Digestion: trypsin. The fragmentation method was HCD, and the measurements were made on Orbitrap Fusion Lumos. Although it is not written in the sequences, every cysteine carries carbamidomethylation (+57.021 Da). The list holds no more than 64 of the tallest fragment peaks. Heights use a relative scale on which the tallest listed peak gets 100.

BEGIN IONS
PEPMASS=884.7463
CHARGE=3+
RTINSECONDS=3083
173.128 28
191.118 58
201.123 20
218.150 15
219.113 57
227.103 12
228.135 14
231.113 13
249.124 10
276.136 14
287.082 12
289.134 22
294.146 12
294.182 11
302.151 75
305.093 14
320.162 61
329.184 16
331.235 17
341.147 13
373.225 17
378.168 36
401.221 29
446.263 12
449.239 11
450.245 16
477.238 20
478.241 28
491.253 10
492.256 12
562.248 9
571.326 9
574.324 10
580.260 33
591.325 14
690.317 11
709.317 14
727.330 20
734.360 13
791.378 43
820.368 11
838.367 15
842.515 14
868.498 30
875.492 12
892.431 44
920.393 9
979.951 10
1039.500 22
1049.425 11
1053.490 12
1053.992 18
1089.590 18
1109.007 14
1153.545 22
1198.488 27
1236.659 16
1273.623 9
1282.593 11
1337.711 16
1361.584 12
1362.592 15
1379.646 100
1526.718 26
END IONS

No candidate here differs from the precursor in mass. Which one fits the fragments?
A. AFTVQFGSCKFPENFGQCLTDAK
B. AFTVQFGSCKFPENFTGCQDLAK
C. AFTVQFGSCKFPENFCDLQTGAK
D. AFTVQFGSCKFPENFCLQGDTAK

Answer B: AFTVQFGSCKFPENFTGCQDLAK.

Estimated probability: 99%
Assigned peaks:
m/z 1379.65: y12
m/z 302.15: b3-H2O
m/z 320.16: b3
m/z 191.12: a2
m/z 219.11: b2
m/z 892.43: y8
m/z 791.38: y7
m/z 401.22: b4-H2O
m/z 1526.72: y13
m/z 1039.50: y9
m/z 1153.55: y10
m/z 289.13: CK internal
m/z 201.12: y2-NH3
m/z 1053.99: y18^2 M+1
m/z 331.24: y3
m/z 373.23: KFP internal
m/z 329.18: TVQ internal
m/z 1362.59: y12-NH3
m/z 218.15: y2
m/z 1109.01: y19-NH3^2
m/z 228.14: VQ internal
m/z 305.09: GSC internal
m/z 276.14: QF internal
m/z 231.11: FT-H2O internal
m/z 341.15: PEN internal
m/z 734.36: y6
m/z 1053.49: y18^2
m/z 287.08: GSC-H2O internal
m/z 227.10: PE internal
m/z 446.26: y4
m/z 1282.59: y11
m/z 690.32: y12^2
m/z 249.12: FT internal
m/z 574.32: y5
m/z 979.95: y17^2
m/z 1273.62: b11